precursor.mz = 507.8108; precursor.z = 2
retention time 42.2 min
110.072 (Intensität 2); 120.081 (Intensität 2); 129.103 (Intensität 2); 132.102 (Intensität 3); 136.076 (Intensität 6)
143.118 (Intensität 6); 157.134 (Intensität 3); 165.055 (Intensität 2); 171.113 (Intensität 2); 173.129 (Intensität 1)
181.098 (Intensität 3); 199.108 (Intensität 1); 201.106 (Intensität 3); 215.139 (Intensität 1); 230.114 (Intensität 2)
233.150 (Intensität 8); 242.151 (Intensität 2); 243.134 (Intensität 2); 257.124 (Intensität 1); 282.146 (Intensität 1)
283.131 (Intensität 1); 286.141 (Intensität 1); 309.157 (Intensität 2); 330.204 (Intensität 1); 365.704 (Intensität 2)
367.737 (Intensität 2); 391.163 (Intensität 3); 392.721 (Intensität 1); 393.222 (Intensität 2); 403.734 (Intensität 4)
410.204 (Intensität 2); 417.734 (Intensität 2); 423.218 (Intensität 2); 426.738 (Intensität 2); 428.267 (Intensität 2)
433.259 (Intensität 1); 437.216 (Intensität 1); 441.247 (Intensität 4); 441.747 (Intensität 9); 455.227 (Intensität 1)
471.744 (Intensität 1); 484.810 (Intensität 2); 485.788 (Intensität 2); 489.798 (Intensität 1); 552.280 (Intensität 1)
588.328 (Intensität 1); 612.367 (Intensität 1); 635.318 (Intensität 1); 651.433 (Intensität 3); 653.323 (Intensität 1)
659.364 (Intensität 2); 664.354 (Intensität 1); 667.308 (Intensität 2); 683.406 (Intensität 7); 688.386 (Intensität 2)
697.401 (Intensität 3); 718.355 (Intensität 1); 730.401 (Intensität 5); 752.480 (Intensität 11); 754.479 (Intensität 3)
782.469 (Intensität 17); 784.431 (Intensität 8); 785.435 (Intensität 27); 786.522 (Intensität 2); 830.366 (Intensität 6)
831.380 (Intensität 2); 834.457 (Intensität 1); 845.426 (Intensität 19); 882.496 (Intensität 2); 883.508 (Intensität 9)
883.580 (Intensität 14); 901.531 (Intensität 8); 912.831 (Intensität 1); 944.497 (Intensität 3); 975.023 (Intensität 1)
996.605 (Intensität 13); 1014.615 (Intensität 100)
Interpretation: MPVRKAVTL
ID confidence: confident
PTMs: none; Explained intensity: 44%; Bond coverage: 6 of 8; Precursor neutral mass: 1013.607 Da; Order not shown by the fragments: V3-K5
Peaks accounted for:
mz,ion
132.10,y1
233.15,y2
786.52,y7
883.58,y8
612.37,b5
683.41,b6
782.47,b7
883.51,b8
215.14,y2-18
433.26,b8-18^2
201.11,a2
754.48,a7
1014.62,precursor

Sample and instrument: The sample comes from Homo sapiens. No digest: the peptides were measured without adding a protease. MS used: Orbitrap Ascend.